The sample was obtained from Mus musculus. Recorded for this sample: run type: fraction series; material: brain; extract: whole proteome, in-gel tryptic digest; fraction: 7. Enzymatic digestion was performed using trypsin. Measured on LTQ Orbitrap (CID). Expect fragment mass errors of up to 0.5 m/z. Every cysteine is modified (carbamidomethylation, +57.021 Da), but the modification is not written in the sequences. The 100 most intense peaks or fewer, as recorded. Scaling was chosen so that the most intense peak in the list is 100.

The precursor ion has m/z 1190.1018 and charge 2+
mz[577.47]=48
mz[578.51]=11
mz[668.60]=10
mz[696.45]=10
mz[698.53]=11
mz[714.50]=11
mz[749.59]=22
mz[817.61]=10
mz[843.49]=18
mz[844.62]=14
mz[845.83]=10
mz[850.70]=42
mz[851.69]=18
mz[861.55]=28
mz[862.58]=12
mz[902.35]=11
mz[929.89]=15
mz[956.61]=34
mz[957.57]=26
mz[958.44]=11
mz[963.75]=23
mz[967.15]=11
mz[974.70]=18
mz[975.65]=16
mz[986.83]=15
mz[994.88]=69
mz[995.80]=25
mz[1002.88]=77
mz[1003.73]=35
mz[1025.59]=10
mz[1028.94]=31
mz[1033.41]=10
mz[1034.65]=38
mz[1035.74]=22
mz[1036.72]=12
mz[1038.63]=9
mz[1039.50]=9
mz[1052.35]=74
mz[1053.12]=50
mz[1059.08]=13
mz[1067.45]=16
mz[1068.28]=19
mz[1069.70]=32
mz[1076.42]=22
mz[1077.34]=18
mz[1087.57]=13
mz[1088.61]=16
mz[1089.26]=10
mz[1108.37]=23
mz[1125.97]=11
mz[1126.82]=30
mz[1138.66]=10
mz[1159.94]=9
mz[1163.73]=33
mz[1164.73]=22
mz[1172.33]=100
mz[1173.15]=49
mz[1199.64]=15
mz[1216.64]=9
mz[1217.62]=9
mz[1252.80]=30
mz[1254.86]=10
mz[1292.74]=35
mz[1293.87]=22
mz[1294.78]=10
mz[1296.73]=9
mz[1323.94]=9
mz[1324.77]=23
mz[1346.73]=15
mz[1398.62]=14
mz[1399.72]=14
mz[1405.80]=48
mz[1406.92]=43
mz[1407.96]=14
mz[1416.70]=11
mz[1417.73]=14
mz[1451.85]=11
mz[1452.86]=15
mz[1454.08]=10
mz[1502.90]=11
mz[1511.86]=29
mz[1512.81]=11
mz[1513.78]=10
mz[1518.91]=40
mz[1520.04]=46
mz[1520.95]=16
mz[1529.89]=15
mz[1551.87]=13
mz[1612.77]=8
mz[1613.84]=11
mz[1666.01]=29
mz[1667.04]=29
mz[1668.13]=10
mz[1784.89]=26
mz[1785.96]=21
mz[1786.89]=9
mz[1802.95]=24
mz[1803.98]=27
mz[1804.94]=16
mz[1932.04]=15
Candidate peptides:
1. EFN[+0.9840]GQHFILEEAITGDFALVK - medium, 75%
2. EFNGQ[+0.9840]HFILEEAITGDFALVK - very low, 10%
The doubt is over which residue is modified.
From protein: Succinyl-CoA:3-ketoacid coenzyme A transferase 1, mitochondrial (Oxct1, Q9D0K2)
Position in protein: 191-211
Taxon: Mus musculus
Fragment assignments for the leading candidate:
ion	m/z
y19²⁺	1052.35
y18²⁺	994.88
y5	577.47
y13	1405.80
y14 isotope	1520.04
y13 isotope	1406.92
y8	850.70
y14	1518.91
y10	1034.65
y12	1292.74
b8-H2O	956.61
y11	1163.73
b9-H2O	1069.70
y15 isotope	1667.04
y15	1666.01
b13-H2O	1511.86
b7	861.55
b16 isotope	1803.98
b16-H2O	1784.89
b16	1802.95
y9	963.75
y7	749.59
y11 isotope	1164.73
y12 isotope	1293.87
y10 isotope	1035.74
b16-H2O isotope	1785.96
b7-H2O	843.49
y8 isotope	851.69
b13	1529.89
b10-NH3	1199.64
b17-H2O	1932.04
b12-H2O	1398.62
b9	1087.57
b7 isotope	862.58
b12	1416.70
b6	714.50
b14-NH3	1613.84
y5 isotope	578.51
b6-H2O	696.45
b10	1216.64
b14-H2O	1612.77